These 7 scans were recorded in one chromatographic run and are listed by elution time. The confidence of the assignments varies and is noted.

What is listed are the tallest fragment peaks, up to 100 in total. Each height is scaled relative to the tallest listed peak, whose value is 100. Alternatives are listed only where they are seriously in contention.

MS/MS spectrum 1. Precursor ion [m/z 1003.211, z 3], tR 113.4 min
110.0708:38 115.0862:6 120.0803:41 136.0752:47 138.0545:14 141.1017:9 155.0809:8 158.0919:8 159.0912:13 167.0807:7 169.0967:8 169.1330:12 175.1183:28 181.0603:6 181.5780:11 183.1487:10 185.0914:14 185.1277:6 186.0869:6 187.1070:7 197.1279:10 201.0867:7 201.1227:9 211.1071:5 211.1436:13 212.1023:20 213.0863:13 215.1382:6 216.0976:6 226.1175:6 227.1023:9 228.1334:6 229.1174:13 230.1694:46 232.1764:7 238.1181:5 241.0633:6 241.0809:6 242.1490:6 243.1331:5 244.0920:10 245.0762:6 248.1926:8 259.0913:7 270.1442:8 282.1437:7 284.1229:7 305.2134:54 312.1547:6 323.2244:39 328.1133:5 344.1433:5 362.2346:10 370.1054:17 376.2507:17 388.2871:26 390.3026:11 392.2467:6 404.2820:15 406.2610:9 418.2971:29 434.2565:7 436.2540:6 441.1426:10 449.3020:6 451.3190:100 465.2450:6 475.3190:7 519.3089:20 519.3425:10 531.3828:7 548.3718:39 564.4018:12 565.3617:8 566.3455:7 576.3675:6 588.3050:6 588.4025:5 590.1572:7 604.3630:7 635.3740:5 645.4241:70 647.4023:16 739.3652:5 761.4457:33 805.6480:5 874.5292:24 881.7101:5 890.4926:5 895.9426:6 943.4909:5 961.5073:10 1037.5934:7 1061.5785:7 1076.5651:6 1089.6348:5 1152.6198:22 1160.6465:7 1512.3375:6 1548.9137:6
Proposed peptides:
1. [TMTpro]-TIQNLYDLDEDDDIVVPVPPK[TMTpro] selected as M+1 [0.99]
Annotation:
m/z 136.0752: imm Y
m/z 305.2134: tag ion
m/z 344.1433: internal DLD
m/z 406.2610: b1
m/z 451.3190: y1
m/z 519.3425: b2
m/z 548.3718: y2
m/z 645.4241: y3
m/z 647.4023: b3
m/z 761.4457: b4
m/z 874.5292: b5
m/z 1037.5934: b6
m/z 1152.6198: b7

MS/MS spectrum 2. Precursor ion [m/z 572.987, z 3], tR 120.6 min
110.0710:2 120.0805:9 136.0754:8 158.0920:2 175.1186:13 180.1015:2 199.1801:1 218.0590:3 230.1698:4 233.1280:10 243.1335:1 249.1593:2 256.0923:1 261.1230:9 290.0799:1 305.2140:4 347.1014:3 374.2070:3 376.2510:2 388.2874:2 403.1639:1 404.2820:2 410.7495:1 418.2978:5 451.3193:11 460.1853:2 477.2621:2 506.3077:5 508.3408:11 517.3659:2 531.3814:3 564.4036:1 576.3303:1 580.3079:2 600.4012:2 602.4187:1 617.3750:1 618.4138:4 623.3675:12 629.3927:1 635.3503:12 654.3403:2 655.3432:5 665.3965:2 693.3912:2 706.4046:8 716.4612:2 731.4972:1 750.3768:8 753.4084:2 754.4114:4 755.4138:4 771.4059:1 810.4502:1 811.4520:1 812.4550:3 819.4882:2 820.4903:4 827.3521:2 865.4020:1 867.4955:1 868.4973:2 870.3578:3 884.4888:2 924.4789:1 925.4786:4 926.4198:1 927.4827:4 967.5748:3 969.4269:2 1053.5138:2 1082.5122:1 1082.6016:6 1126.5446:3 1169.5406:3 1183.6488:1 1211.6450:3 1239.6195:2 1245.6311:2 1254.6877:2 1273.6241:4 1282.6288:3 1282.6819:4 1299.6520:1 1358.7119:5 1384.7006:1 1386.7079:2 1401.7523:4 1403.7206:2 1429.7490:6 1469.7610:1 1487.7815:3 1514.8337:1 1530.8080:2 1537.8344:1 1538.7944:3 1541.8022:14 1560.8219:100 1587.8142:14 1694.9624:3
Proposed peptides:
1. [TMTpro]-LLSLVDDEAFIR with a sodium ion in place of a proton (+21.982 Da); the site is not settled [0.90]
Annotation:
m/z 120.0805: imm F
m/z 158.0920: y1-NH3
m/z 175.1186: y1
m/z 305.2140: tag ion
m/z 418.2978: b1
m/z 506.3077: y4
m/z 531.3814: b2
m/z 600.4012: b3-H2O
m/z 618.4138: b3
m/z 635.3503: y5
m/z 731.4972: b4
m/z 750.3768: y6
m/z 870.3578: y7-NH3
m/z 967.5748: b6
m/z 969.4269: y8-NH3
m/z 1082.5122: y9-NH3
m/z 1082.6016: b7
m/z 1169.5406: y10-NH3
m/z 1183.6488: a8
m/z 1211.6450: b8
m/z 1254.6877: a9
m/z 1282.6288: y11-NH3
m/z 1282.6819: b9
m/z 1299.6520: y11
m/z 1401.7523: a10
m/z 1429.7490: b10

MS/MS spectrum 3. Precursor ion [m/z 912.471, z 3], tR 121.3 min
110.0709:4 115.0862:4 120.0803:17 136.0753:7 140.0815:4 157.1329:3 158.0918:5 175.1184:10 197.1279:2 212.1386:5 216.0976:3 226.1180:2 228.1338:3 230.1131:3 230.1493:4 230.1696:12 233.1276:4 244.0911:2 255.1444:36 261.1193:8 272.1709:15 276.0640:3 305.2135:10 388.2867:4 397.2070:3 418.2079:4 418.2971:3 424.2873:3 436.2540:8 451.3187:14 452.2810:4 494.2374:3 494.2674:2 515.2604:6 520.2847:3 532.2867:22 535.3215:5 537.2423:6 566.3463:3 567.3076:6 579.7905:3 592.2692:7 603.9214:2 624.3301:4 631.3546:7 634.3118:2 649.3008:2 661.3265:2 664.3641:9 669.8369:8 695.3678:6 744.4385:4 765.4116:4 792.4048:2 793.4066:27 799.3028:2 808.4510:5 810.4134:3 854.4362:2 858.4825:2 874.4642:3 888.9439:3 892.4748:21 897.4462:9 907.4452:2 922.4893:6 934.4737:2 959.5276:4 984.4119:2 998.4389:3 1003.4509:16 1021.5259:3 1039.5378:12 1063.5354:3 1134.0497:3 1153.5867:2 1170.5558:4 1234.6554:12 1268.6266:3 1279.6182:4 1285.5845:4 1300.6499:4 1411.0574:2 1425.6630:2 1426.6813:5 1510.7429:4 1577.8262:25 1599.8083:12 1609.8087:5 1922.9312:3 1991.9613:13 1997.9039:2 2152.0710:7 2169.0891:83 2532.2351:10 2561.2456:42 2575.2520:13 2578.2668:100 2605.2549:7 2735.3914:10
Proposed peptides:
1. [TMTpro]-FDGALNVDLTEFQTNLVPYPR plus a sodium ion in place of a proton (+21.982 Da), site not determined [0.90]
Annotation:
m/z 120.0803: imm F
m/z 136.0753: imm Y
m/z 158.0918: y1-NH3
m/z 175.1184: y1
m/z 197.1279: internal VP
m/z 216.0976: internal TN
m/z 228.1338: internal LN
m/z 230.1131: internal QT
m/z 244.0911: internal DGA
m/z 255.1444: y2-NH3
m/z 272.1709: y2
m/z 305.2135: tag ion
m/z 418.2079: y3-NH3
m/z 424.2873: a1
m/z 452.2810: b1
m/z 515.2604: y4-NH3
m/z 532.2867: y4
m/z 567.3076: b2
m/z 624.3301: b3
m/z 631.3546: y5
m/z 695.3678: b4
m/z 744.4385: y6
m/z 808.4510: b5
m/z 858.4825: y7
m/z 922.4893: b6
m/z 959.5276: y8
m/z 1134.0497: y20-NH3²⁺
m/z 1234.6554: y10
m/z 1577.8262: y13
m/z 1991.9613: b15
m/z 2152.0710: y19-NH3
m/z 2169.0891: y19
m/z 2735.3914: p

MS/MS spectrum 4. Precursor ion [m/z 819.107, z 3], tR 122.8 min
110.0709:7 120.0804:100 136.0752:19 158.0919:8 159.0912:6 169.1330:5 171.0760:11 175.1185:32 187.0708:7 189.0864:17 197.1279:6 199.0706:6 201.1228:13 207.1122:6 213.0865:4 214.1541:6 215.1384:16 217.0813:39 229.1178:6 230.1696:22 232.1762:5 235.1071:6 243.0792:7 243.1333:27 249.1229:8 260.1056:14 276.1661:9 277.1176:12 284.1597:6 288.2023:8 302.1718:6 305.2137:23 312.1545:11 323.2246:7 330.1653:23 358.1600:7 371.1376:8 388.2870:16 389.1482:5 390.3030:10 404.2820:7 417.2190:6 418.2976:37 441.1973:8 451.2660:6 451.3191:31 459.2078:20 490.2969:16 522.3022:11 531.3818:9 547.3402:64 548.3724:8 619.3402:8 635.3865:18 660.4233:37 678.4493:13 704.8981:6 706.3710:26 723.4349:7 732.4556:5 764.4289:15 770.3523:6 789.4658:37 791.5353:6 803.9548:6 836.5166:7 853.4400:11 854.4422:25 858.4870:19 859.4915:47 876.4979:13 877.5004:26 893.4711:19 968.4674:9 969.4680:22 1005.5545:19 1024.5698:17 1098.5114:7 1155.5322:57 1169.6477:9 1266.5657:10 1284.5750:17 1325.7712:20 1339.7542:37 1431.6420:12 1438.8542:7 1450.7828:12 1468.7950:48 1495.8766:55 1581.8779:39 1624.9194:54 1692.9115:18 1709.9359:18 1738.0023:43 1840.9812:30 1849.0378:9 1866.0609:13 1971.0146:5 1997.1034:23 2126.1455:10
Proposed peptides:
1. TDLEMQIEGLK[TMTpro]EELAYLR [0.99]
Annotation:
m/z 136.0752: imm Y
m/z 158.0919: y1-NH3
m/z 175.1185: y1
m/z 189.0864: a2
m/z 199.0706: b2-H2O
m/z 217.0813: b2
m/z 288.2023: y2
m/z 302.1718: a3
m/z 305.2137: tag ion
m/z 312.1545: b3-H2O
m/z 330.1653: b3
m/z 358.1600: internal DLE
m/z 371.1376: internal EMQ-H2O
m/z 389.1482: internal EMQ
m/z 441.1973: b4-H2O
m/z 451.2660: y3
m/z 459.2078: b4
m/z 522.3022: y4
m/z 635.3865: y5
m/z 732.4556: internal EGLK[TMTpro]
m/z 764.4289: y6
m/z 803.9548: y11-H2O²⁺
m/z 893.4711: y7
m/z 1325.7712: y8
m/z 1438.8542: y9
m/z 1495.8766: y10
m/z 1624.9194: y11
m/z 1738.0023: y12
m/z 1849.0378: y13-NH3
m/z 1866.0609: y13
m/z 1997.1034: y14
m/z 2126.1455: y15

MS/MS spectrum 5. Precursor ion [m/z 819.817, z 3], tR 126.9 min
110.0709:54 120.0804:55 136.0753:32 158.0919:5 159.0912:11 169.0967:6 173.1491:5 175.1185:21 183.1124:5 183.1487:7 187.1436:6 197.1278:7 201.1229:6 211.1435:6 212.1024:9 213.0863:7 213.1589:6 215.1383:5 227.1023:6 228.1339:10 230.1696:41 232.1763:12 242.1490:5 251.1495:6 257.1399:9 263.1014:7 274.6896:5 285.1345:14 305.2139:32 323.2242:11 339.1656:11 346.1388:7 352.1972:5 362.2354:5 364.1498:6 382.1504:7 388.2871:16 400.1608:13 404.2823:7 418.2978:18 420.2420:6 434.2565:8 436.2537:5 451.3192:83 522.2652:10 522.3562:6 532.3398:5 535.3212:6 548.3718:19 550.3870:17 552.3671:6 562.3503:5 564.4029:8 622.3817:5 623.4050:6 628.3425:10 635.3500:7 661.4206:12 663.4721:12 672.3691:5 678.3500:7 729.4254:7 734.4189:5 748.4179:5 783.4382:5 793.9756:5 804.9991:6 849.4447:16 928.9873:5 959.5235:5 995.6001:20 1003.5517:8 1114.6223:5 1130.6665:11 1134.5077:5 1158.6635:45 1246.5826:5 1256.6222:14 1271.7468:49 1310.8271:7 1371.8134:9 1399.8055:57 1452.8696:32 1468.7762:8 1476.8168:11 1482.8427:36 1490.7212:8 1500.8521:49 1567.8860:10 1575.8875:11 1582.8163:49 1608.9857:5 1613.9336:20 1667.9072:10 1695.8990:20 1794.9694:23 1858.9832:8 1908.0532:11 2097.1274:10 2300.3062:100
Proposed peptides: unidentified

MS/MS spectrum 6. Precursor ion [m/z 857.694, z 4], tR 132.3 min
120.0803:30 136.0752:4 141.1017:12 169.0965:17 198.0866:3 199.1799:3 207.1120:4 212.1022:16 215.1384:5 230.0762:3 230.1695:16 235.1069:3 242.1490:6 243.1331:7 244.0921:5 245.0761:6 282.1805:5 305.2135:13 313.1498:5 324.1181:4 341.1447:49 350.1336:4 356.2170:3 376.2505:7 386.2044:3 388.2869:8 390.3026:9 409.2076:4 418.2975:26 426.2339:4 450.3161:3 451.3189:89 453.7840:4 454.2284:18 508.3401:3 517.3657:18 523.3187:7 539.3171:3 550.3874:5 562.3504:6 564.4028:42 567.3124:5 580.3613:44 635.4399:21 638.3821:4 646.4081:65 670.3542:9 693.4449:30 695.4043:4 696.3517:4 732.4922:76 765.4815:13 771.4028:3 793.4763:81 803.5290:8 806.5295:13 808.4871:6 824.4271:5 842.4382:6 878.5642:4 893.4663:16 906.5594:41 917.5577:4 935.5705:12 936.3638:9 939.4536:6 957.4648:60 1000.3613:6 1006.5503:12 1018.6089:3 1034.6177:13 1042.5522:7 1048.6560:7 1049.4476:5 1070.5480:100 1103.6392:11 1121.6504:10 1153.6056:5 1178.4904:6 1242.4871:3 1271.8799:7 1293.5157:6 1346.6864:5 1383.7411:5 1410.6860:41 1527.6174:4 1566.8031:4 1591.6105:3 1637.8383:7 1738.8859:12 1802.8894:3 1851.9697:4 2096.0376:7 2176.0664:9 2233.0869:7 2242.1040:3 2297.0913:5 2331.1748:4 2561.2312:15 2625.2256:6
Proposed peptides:
1. [TMTpro]-IVEFLQSFDEITAM[Oxidation]TGDGVNDAPALK[TMTpro], carrying a sodium ion in place of a proton (+21.982 Da) at an undetermined site [0.90]
Annotation:
m/z 120.0803: imm F
m/z 141.1017: internal AP-CO
m/z 169.0965: internal AP
m/z 207.1120: internal SF-CO
m/z 215.1384: internal IT
m/z 230.0762: internal ND
m/z 235.1069: internal SF
m/z 242.1490: internal LQ
m/z 282.1805: internal PAL
m/z 305.2135: tag ion
m/z 350.1336: internal SFD
m/z 390.3026: a1
m/z 418.2975: b1
m/z 451.3189: y1
m/z 517.3657: b2
m/z 564.4028: y2
m/z 635.4399: y3
m/z 646.4081: b3
m/z 732.4922: y4
m/z 765.4815: a4
m/z 793.4763: b4
m/z 803.5290: y5
m/z 878.5642: a5
m/z 906.5594: b5
m/z 1034.6177: b6
m/z 1103.6392: b7-H2O
m/z 1121.6504: b7
m/z 1383.7411: b9
m/z 2096.0376: y18-CH4SO
m/z 2176.0664: b17-CH4SO
m/z 2233.0869: b18-CH4SO
m/z 2297.0913: b18
m/z 2561.2312: b21-CH4SO
m/z 2625.2256: b21

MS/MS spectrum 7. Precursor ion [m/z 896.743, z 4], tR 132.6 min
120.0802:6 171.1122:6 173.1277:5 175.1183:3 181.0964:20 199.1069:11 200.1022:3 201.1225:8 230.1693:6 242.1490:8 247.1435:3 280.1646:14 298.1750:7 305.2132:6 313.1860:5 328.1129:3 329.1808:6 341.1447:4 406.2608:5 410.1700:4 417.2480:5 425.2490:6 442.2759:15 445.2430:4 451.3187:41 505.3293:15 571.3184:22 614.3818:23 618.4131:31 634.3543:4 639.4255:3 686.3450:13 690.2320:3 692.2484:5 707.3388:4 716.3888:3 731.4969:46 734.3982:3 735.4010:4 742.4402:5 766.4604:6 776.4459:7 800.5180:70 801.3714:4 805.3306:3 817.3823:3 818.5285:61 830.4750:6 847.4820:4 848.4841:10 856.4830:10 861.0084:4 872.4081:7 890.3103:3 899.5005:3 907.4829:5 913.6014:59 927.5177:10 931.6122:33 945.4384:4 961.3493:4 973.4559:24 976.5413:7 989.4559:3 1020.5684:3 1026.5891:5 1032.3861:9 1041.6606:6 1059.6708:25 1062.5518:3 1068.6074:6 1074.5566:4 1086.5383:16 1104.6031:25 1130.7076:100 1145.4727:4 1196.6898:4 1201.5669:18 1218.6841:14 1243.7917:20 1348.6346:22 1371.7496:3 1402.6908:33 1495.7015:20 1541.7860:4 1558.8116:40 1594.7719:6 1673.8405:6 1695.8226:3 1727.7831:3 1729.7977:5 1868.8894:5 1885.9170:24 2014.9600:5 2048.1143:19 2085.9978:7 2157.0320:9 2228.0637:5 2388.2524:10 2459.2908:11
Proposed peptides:
1. [TMTpro]-TVLLSLQALLAAAEPDDPQDAVVANQYK[TMTpro] + a sodium ion in place of a proton (+21.982 Da) (site open) [0.90]
Annotation:
m/z 171.1122: internal AV
m/z 173.1277: internal LS-CO
m/z 200.1022: internal QA
m/z 201.1225: internal LS
m/z 242.1490: internal LQ
m/z 305.2132: tag ion
m/z 313.1860: internal LQA
m/z 328.1129: internal PDD
m/z 329.1808: internal SLQ
m/z 341.1447: internal DPQ
m/z 406.2608: b1
m/z 451.3187: y1
m/z 505.3293: b2
m/z 614.3818: y2
m/z 618.4131: b3
m/z 690.2320: internal PDDPQD[Cation:Na]
m/z 731.4969: b4
m/z 742.4402: y3
m/z 800.5180: b5-H2O
m/z 818.5285: b5
m/z 856.4830: y4
m/z 913.6014: b6-H2O
m/z 927.5177: y5
m/z 931.6122: b6
m/z 1026.5891: y6
m/z 1041.6606: b7-H2O
m/z 1059.6708: b7
m/z 1130.7076: b8
m/z 1196.6898: y8
m/z 1243.7917: b9
m/z 1541.7860: y11-NH3
m/z 1558.8116: y11
m/z 1673.8405: y12
m/z 1868.8894: y14-NH3
m/z 1885.9170: y14
m/z 2014.9600: y15
m/z 2085.9978: y16
m/z 2157.0320: y17
m/z 2228.0637: y18
m/z 2388.2524: b20
m/z 2459.2908: b21

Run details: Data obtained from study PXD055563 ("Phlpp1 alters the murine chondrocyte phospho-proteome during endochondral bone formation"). In terms of species, the sample is from Mus musculus. Conditions of this sample: material: chondrocytes; extract: total protein (unenriched); fraction: 10. The proteins were cleaved with trypsin. Note that the instrument was Orbitrap Fusion Lumos.